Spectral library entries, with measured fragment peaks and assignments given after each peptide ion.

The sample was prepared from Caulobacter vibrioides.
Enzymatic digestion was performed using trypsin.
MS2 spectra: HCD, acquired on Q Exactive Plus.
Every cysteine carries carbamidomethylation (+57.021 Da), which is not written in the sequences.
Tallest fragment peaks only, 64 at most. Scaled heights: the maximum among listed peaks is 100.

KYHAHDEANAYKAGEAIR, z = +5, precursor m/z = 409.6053
155.117=5.8
156.113=5.7
157.133=7.9
158.092=9.1 y1-NH3
175.119=100.0 y1
207.114=16.6
209.103=9.1 internal HA
247.143=7.2
271.178=6.3 y2-NH3
288.203=85.7 y2
292.165=12.2 b2
296.653=8.4
305.165=6.5
358.208=7.2
359.240=79.7 y3
363.714=7.2 y7-H2O++
368.165=30.6 b6-NH3++
372.721=32.9 y7++
376.678=34.7 b6++
418.687=7.1
432.689=7.6 b7-NH3++
441.200=47.2 b7++
454.257=8.4 y8++
454.757=8.5 y8++ isotope
462.716=9.5
470.272=7.3 y4-H2O
476.716=42.9 b8++
484.558=7.7
489.774=11.7 y9++
490.283=6.9
521.278=7.4
525.225=8.2 b9-NH3++
525.729=9.8 b9-NH3++ isotope
527.291=10.3 y5-H2O
533.737=12.6 b9++
545.305=30.0 y5
561.246=7.6
598.330=12.2 y6-H2O
616.341=91.4 y6
619.769=23.0
628.278=34.6
744.440=20.9 y7
1758.828=8.0
Confidence in the match: very strong

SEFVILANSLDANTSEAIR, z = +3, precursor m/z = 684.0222
171.112=12.0
173.129=10.6 internal SL-CO
175.119=14.3 y1
185.129=11.9 internal LA
185.165=23.2 internal VI-CO
189.087=46.9 a2
201.123=18.0 internal SL
203.139=57.8
213.160=11.6 internal VI
217.083=100.0 b2
219.150=52.3 internal FV-CO
239.095=14.9
247.144=43.0 internal FV
355.070=45.4
359.028=65.3
364.151=63.5 b3
429.090=48.4
445.211=11.7 b4-H2O
463.218=41.6 b4
488.282=18.2 y4
575.316=22.5 y5
676.364=13.4 y6
790.405=40.1 y7
861.445=59.0 y8
953.487=33.6
976.477=73.7 y9
1038.595=15.0
1066.567=99.9
1089.563=13.6 y10
1165.651=18.6
Confidence in the match: very strong

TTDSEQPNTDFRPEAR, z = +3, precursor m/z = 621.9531
129.066=3.7
130.086=53.1
141.066=3.8
157.097=22.9
159.076=5.3
171.076=3.4
175.107=47.3 a2
175.119=8.6 y1
185.092=18.5 b2-H2O
187.071=32.8
189.087=4.8 internal TD-CO
199.071=4.6 internal TD-H2O
203.066=4.8 internal DS
203.102=30.5 b2
205.082=7.7
212.102=4.5 internal PN
217.082=11.4 internal TD
227.103=15.4 internal PE
240.098=4.7 internal EQ-H2O
243.134=5.6
246.156=47.3 y2
256.093=4.5
258.109=4.3 internal EQ
286.103=4.3
298.139=12.4 internal PEA
300.119=12.4 b3-H2O
314.097=8.0
318.129=7.0 b3
363.679=4.7
387.151=5.2 b4-H2O
388.214=50.3 y6++
415.148=3.6
428.188=12.0
463.719=10.7
472.251=13.5 y4
516.190=4.3 b5-H2O
553.274=3.5 y9++
593.288=7.4 y10-NH3++
601.307=5.8
601.799=100.0 y10++
629.299=30.7
648.311=3.9
656.822=10.1 y11-H2O++
657.316=31.0 y11-NH3++
665.827=22.8 y11++
721.344=5.9 y12-H2O++
730.349=17.3 y12++
758.395=4.0 y6-NH3
765.357=6.3 y13-NH3++
773.865=49.8 y13++
775.421=18.0 y6
822.372=7.8 y14-H2O++
822.869=11.1 y14-NH3++
831.378=75.2 y14++
855.395=25.1
873.409=4.9
881.899=6.7 y15++
898.440=4.8
926.432=51.1
957.438=6.4
1011.523=10.2
1039.515=16.8
1185.565=8.7 y10-NH3
1416.605=3.8
Confidence in the match: very strong